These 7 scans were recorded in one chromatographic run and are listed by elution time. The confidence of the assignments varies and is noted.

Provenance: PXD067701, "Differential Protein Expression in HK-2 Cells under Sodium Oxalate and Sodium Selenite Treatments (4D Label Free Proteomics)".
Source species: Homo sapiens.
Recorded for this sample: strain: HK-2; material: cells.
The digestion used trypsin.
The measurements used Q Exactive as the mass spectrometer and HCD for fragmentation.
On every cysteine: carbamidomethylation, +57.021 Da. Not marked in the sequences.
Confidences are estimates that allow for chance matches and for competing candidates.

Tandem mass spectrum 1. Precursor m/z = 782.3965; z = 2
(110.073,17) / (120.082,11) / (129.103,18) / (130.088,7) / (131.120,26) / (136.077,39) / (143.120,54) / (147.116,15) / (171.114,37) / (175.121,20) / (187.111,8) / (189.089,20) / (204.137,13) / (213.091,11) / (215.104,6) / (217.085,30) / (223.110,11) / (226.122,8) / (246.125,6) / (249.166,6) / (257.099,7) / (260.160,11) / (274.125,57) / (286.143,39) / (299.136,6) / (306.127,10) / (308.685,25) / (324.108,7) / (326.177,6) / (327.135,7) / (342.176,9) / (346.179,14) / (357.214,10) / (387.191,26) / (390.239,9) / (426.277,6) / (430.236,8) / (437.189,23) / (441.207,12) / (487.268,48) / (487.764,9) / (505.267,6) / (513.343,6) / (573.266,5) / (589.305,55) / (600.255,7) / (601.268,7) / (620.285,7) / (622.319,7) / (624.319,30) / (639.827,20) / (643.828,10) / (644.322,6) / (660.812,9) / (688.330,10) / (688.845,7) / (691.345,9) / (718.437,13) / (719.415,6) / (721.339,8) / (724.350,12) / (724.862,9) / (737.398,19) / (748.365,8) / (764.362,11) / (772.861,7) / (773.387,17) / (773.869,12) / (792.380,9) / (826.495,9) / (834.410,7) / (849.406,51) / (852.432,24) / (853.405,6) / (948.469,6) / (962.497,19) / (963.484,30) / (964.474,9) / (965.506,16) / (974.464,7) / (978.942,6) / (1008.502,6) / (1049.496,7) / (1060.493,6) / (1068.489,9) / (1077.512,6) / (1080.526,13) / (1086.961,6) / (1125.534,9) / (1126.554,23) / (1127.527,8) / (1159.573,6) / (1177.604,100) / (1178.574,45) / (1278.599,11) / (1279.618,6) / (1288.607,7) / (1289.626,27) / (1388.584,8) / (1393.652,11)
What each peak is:
ion	m/z
immonium H	110.073
y1-H2O	129.103
y1-NH3	130.088
a2	143.120
y1	147.116
b2	171.114
y2-NH3	187.111
y2	204.137
b3	286.143
int PDI	326.177
b4	387.191
y4	430.236
y11 2+	589.305
y6	624.319
y12 2+	639.827
y13-H2O 2+	688.330
int PDIDIH	691.345
y7	737.398
prec-H2O 2+	773.387
prec-NH3 2+	773.869
y8-H2O	834.410
y8	852.432
y9-NH3	948.469
y9	965.506
b10	1077.512
y10	1080.526
y11-H2O	1159.573
y11	1177.604
y13	1393.652
First choice: GIDTPDIDIHGPEGK (0.99)
Mass error: +13.3 ppm
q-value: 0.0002
Residues the ladder does not order: G1-I2, P12-E13

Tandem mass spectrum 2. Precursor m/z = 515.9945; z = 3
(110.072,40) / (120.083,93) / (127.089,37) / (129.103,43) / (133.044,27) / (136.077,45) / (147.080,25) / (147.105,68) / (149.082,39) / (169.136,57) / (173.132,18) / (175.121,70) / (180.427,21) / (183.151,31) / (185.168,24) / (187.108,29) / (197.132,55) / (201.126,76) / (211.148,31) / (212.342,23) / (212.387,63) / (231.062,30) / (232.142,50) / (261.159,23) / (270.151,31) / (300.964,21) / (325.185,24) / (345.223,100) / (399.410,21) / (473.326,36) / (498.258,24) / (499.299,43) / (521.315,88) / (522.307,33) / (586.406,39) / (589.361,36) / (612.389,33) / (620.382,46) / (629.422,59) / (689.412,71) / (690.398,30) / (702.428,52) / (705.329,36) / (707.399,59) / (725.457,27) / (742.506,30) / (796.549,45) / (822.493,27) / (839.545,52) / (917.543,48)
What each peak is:
ion	m/z
a2	169.136
y1	175.121
int PL-CO	183.151
int VS	187.108
b2	197.132
int PL	211.148
y2	232.142
y3	345.223
y4-NH3	499.299
b5	521.315
y5-NH3	612.389
b6	620.382
y5	629.422
b7-H2O	689.412
b7-NH3	690.398
b7	707.399
y6-NH3	725.457
y6	742.506
y7	839.545
b9	917.543
First choice: VPPVQVSPLIK[Carbamyl]LGR (0.85); alternatively anything else (0.15)
Mass error: +13.8 ppm
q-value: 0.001
Residues the ladder does not order: V1-P2, P3-Q5, I10-K11

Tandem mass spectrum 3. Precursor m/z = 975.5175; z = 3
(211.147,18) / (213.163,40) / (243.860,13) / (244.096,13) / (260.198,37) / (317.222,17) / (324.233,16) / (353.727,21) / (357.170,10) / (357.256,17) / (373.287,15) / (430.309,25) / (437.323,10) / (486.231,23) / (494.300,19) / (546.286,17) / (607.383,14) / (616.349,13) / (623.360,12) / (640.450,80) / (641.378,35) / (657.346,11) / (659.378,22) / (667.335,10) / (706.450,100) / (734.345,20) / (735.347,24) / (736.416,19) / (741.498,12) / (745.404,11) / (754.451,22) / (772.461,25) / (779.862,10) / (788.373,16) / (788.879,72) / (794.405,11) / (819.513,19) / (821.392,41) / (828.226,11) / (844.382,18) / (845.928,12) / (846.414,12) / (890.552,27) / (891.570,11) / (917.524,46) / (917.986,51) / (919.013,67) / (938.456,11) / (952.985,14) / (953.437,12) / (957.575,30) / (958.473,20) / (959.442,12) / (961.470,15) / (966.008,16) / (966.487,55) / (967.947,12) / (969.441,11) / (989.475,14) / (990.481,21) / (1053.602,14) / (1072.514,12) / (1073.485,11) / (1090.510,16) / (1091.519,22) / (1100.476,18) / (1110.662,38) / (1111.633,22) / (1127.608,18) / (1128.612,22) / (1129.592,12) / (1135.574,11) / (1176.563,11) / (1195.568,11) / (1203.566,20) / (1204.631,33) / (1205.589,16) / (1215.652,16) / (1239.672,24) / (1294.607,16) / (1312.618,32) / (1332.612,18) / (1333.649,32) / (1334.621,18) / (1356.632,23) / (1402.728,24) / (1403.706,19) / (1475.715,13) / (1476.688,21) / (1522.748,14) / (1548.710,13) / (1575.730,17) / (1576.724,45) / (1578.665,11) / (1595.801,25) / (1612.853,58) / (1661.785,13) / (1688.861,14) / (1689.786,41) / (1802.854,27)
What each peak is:
ion	m/z
b2	213.163
y6 2+	353.727
y6	706.450
y7	819.513
y8	890.552
y9	1053.602
y10	1110.662
y11	1239.672
b13-H2O	1294.607
b13	1312.618
y12	1402.728
b15	1522.748
y14	1612.853
First choice: IVMDSGDGVTHTVPIYEGYALPHAILR (0.80); alternatively anything else (0.20)

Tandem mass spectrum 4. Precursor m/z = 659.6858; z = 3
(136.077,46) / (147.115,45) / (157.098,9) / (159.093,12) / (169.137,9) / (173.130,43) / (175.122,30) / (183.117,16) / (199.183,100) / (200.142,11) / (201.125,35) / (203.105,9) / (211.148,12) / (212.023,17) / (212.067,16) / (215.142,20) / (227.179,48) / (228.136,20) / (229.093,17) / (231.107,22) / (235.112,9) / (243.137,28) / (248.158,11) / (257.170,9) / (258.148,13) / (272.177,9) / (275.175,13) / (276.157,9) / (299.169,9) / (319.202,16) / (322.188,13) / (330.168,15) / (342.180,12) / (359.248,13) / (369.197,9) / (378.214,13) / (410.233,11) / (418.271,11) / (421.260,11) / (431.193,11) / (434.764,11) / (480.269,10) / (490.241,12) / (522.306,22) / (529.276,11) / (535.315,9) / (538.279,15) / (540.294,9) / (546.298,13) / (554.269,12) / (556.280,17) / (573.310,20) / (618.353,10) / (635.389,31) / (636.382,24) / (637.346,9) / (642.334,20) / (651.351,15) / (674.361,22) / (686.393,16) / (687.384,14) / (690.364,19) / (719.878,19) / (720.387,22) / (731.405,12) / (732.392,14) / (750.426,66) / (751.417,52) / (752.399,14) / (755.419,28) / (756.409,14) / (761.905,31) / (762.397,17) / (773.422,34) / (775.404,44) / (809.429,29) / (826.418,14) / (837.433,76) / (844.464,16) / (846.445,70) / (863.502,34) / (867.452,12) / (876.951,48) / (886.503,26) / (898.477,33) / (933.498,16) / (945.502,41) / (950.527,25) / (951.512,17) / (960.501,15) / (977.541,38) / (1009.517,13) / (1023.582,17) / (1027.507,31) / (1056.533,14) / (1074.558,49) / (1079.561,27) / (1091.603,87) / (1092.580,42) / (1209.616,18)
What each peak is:
ion	m/z
immonium Y	136.077
y1	147.115
y2-NH3	258.148
y2	275.175
y4	535.315
b9 2+	540.294
y5-H2O	618.353
y5	636.382
b6	690.364
y6	751.417
b7	837.433
y7	898.477
b8-NH3	933.498
b8	950.527
y8-H2O	1009.517
y8	1027.507
b9	1079.561
b10-NH3	1209.616
First choice: VSRPYSFIEFDTFIQK (0.99)
Mass error: +15.8 ppm
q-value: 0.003
Residues the ladder does not order: V1-S6, F13-I14

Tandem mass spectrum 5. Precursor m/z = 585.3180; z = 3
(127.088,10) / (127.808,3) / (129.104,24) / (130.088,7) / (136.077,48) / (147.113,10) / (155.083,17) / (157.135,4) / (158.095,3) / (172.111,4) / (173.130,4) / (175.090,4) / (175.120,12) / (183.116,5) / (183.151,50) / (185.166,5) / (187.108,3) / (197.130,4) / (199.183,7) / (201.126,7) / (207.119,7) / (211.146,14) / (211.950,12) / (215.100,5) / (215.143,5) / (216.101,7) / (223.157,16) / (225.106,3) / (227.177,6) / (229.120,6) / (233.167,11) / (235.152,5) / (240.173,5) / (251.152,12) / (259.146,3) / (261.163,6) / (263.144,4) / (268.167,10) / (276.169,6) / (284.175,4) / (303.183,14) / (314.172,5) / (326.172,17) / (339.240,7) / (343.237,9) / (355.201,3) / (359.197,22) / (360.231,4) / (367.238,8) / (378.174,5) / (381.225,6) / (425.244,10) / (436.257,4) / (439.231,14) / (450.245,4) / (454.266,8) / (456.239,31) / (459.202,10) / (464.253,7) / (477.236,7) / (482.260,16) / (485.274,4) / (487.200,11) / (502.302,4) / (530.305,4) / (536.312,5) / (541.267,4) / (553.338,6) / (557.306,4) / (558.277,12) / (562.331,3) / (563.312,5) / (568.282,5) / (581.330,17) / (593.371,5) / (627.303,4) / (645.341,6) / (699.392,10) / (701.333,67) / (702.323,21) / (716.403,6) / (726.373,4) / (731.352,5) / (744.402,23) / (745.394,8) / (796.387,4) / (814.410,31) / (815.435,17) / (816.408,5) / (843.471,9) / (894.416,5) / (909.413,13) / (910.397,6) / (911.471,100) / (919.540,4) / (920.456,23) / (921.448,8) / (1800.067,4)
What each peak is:
ion	m/z
a2	127.088
immonium Y	136.077
b2	155.083
y1-NH3	158.095
y1	175.120
int PI-CO	183.151
int VP	197.130
int LD-CO	201.126
int PI	211.146
int LD	229.120
a3	240.173
y2-NH3	259.146
b3	268.167
y2	276.169
int VDV	314.172
int PLD	326.172
a4	339.240
b4	367.238
int PIVD	425.244
y3	439.231
y7 2+	456.239
b5-H2O	464.253
int VDVY	477.236
b5	482.260
a6	553.338
b6-H2O	563.312
y4-H2O	568.282
b6	581.330
y5	701.333
a7	716.403
b7-H2O	726.373
b7	744.402
y6	814.410
b8	843.471
y7	911.471
First choice: GPIVDVYVPLDFYTR (0.99)
Mass error: +13.4 ppm
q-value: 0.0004
Residues the ladder does not order: G1-P2, D11-F12

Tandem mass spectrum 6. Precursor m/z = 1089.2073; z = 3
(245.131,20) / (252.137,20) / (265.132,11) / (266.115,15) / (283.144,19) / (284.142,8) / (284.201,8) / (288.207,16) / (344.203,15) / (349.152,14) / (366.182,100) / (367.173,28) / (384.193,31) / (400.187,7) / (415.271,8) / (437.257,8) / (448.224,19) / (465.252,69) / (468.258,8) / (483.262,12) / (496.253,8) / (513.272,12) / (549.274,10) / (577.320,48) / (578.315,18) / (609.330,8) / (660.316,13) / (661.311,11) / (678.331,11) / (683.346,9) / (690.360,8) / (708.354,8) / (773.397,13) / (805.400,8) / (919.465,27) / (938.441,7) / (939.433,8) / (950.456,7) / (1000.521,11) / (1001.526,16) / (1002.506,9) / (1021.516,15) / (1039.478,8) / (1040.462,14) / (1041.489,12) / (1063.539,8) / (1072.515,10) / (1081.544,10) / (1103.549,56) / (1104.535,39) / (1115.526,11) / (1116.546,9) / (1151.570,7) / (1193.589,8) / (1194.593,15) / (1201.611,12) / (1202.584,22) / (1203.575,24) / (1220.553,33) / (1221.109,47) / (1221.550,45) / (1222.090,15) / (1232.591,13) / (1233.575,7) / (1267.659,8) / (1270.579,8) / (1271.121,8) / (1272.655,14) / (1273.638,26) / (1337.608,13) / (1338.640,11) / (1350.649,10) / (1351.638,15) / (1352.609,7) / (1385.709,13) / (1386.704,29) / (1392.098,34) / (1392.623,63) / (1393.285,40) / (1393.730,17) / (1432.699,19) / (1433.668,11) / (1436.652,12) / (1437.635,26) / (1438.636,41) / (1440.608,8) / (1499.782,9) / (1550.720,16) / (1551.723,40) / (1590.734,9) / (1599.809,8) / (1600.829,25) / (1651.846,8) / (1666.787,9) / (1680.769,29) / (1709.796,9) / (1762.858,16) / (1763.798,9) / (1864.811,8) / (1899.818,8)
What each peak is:
ion	m/z
b3-H2O	265.132
b3-NH3	266.115
b3	283.144
int VPF	344.203
b4-H2O	366.182
b4	384.193
b5-H2O	465.252
b5	483.262
y4	577.320
y7	919.465
y9	1103.549
y10	1232.591
b24-NH3 2+	1271.121
y25-H2O 2+	1432.699
b28-NH3 2+	1551.723
First choice: NPATVPFVPISGWHGDNMLEPSPNMPWFK (0.90)
Mass error: +14.6 ppm
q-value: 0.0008
Residues the ladder does not order: N1-A3, P6-L19, P21-S22, P23-M25, P26-K29

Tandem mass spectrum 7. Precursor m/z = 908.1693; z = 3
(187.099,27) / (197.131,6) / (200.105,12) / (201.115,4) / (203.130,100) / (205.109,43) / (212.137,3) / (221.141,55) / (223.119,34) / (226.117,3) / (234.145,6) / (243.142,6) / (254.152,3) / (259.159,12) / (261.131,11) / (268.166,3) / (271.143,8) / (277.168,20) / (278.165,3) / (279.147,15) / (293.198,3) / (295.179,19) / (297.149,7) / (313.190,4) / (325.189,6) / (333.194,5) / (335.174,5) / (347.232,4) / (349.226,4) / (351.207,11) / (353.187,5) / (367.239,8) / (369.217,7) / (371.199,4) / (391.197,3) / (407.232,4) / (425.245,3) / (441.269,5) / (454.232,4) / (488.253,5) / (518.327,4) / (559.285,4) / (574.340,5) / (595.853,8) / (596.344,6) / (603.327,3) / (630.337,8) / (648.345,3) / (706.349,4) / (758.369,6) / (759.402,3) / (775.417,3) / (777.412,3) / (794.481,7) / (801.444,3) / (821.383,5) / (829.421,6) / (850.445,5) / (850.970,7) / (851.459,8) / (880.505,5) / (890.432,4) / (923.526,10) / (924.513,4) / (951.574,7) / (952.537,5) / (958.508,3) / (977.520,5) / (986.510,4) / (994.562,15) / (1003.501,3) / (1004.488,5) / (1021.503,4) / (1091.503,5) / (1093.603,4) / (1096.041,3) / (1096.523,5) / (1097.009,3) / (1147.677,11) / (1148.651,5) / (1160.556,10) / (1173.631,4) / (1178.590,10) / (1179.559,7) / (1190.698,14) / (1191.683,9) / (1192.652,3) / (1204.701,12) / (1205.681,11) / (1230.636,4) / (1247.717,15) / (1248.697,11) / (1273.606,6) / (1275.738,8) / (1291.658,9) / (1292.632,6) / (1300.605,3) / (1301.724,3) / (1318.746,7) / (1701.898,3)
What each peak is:
ion	m/z
b3	200.105
y2	234.145
b4	271.143
y3	347.232
y4	518.327
y10 2+	595.853
b7	630.337
b8	758.369
y6	794.481
b9	829.421
y7	923.526
y8-NH3	977.520
y8	994.562
b11	1091.503
b12-H2O	1160.556
y10-NH3	1173.631
y10	1190.698
y11	1247.717
b13-H2O	1273.606
b13	1291.658
y12-NH3	1301.724
y12	1318.746
First choice: AGAAPYVQAFDSLLAGPVAEYLK[Carbamyl]ISK (0.85); alternatively AGAAPYVQAFDSLLAGPVAEYLKISK[Carbamyl] (0.05)
The doubt is over which residue is modified.
Mass error: +17.7 ppm
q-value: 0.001
Residues the ladder does not order: A1-A3, P5-V7, F10-D11, S12-L13, P17-V18, Y21-L22, S25-K26